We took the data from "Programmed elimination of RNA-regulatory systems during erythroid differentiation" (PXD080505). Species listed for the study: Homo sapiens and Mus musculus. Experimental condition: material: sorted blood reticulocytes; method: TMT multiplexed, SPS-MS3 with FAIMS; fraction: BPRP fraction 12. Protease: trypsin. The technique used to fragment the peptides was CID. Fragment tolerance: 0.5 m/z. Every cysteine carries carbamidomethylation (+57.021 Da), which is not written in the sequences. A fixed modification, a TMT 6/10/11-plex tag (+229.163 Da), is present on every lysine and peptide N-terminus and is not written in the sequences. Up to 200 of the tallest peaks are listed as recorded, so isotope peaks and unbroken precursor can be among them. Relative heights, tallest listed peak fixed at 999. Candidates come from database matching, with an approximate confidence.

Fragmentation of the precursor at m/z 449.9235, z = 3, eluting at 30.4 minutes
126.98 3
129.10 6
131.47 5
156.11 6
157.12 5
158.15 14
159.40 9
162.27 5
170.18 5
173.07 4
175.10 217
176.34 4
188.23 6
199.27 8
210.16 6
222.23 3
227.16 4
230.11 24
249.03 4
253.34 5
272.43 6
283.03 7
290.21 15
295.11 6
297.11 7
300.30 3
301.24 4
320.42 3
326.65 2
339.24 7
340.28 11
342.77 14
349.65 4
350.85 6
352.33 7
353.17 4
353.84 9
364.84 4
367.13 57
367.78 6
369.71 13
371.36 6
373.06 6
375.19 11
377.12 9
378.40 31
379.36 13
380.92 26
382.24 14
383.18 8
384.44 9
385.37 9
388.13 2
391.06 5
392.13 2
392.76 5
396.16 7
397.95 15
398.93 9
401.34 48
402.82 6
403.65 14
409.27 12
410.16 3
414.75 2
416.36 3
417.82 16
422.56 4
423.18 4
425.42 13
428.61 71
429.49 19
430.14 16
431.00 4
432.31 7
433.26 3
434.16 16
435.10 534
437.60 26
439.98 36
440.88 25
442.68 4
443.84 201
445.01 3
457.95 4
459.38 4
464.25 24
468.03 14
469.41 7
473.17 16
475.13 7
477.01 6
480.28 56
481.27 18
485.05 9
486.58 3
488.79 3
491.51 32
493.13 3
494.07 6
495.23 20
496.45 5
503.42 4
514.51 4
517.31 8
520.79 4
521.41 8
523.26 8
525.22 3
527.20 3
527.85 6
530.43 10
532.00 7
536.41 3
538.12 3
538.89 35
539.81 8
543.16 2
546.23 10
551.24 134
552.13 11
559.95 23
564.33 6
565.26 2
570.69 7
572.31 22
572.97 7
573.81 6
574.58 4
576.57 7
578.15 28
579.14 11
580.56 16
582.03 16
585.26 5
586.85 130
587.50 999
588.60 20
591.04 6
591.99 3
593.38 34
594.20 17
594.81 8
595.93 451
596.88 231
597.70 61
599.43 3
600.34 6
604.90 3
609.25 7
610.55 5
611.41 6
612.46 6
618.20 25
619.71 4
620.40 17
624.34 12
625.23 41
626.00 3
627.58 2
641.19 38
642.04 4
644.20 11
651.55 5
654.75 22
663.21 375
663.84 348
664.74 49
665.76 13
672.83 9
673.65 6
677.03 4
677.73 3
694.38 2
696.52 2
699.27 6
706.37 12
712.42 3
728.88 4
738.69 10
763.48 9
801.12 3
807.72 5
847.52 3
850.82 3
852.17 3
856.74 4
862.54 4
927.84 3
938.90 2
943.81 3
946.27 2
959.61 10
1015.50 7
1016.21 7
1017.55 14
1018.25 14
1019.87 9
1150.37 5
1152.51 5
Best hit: unassigned